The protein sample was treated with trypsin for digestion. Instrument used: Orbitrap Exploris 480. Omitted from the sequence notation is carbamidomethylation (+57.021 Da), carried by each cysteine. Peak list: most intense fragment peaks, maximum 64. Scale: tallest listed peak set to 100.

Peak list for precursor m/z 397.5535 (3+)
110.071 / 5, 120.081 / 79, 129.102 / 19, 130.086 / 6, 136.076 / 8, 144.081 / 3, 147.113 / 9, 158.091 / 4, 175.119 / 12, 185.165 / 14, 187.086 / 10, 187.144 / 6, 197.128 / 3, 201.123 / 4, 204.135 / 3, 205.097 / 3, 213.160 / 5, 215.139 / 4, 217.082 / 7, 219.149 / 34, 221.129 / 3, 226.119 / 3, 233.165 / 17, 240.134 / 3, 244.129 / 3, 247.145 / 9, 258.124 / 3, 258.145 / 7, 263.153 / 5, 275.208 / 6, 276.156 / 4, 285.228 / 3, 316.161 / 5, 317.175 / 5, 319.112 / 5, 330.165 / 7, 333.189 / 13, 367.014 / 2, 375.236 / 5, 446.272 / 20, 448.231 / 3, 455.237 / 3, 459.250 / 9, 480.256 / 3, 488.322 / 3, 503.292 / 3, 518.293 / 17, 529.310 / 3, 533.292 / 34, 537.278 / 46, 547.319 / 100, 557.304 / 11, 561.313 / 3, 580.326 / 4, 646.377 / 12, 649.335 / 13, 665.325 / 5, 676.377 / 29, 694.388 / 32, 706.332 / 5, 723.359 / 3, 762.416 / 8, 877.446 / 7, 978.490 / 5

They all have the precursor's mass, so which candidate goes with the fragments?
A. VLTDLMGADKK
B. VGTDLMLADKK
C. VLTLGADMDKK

Answer: A
Matching the b and y ions to the spectrum gives 8 for A, 3 for B and 5 for C.

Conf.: 0.99
Assignments: y1 147.113; y2 275.208; y5 518.293; y6 649.335; y7 762.416; y8 877.446; y9 978.490; b2 213.160; y1-H2O 129.102; y1-NH3 130.086; a2 185.165